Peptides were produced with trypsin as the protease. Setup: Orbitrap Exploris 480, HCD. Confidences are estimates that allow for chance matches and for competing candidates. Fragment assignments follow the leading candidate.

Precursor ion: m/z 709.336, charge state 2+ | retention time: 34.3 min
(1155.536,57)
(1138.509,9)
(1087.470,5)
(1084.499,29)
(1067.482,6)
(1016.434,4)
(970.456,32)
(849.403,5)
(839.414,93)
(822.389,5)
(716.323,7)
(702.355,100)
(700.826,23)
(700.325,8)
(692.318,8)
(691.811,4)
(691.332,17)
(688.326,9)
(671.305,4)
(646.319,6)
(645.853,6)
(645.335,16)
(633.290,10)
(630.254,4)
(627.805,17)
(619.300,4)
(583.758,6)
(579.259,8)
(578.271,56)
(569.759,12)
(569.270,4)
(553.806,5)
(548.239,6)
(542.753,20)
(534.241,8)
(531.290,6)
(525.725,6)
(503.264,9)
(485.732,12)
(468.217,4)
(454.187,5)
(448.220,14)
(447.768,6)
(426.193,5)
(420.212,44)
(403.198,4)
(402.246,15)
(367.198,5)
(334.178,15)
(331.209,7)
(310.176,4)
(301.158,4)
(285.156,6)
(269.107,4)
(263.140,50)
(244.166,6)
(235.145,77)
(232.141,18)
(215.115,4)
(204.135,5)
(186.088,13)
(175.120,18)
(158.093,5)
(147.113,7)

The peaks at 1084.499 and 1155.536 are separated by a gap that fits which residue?
Taking the difference yields 71.037, in agreement with alanine (A), residue mass 71.037.

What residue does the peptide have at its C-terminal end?
That is arginine (R).

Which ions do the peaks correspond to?
702.355 (y7); 839.414 (y8); 235.145 (a2); 1155.536 (y11); 578.271 (y11 2+); 263.140 (b2); 420.212 (y8 2+); 970.456 (y9); 1084.499 (y10); 700.826 (prec-NH3 2+); 542.753 (y10 2+); 232.141 (y2); 175.120 (y1); 627.805 (y12 2+); 645.335 (y6); 334.178 (b3); 402.246 (y4); 448.220 (b4); 186.088 (int. AN); 485.732 (y9 2+); 569.759 (y11-NH3 2+); 688.326 (a6); 1138.509 (y11-NH3); 579.259 (b5); 534.241 (y10-NH3 2+); 716.323 (b6); 331.209 (y3); 531.290 (y5); 1067.482 (y10-NH3); 285.156 (int. VAN); 822.389 (y8-NH3); 158.093 (y1-NH3); 1087.470 (b10); 454.187 (int. ANMH); 215.115 (y2-NH3); 1016.434 (b9); 269.107 (int. MH); 569.270 (y11-H2O 2+)

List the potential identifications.
1. YVANMHGNEAVGR (confidence 99%)

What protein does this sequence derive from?
Peptidase M14 domain-containing protein (A0A8R2GC14), residues 512 to 524; number of other genes with the same peptide: 2.

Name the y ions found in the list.
y1, y2, y3, y4, y5, y6, y7, y8, y9, y10, y11 and y12.

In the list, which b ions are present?
b2, b3, b4, b5, b6, b9 and b10.